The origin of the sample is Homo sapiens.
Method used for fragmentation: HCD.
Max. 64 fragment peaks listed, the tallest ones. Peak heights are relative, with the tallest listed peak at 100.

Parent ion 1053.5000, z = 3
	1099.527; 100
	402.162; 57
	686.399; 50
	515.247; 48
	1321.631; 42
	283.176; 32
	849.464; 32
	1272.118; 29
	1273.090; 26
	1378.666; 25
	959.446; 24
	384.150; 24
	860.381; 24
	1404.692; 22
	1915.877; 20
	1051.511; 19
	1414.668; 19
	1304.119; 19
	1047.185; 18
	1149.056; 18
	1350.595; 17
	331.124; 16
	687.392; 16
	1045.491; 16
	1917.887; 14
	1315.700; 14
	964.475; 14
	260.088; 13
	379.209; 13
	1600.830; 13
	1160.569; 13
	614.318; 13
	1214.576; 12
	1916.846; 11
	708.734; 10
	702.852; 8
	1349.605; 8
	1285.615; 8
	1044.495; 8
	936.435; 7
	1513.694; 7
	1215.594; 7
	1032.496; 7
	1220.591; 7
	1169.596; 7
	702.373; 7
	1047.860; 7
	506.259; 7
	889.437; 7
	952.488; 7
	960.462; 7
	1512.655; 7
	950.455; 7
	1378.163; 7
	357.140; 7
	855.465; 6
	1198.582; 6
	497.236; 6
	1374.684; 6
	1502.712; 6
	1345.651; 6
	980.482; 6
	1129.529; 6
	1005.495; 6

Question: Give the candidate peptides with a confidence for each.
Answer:
1) SGDAAIVDMVPGKPM(ox)C(cam)VESFSDYPPLGRF [0.98]

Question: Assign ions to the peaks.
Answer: 260.088 b3 | 283.176 PGK internal | 331.124 b4 | 379.209 y3 | 384.150 b5-H2O | 402.162 b5 | 497.236 b6-H2O | 515.247 b6 | 614.318 b7 | 686.399 y6 | 849.464 y7 | 860.381 b9 | 959.446 b10 | 964.475 y8 | 1045.491 b20-H2O²⁺ | 1051.511 y9 | 1198.582 y10 | 1273.090 y22²⁺ | 1285.615 y11 | 1321.631 b14-NH3 | 1414.668 y12 | 1917.887 y16

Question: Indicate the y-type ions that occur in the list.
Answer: y3, y6, y7, y8, y9, y10, y11, y12, y16 and y22.

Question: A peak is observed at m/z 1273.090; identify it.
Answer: The peak at m/z 1273.090 is the ion y22²⁺, which here means the last 22 residues (DMVPGKPMCVESFSDYPPLGRF), charge 2+.

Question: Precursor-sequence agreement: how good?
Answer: The calculated m/z equals 1053.4926; accordingly, the error equals +7.1 ppm.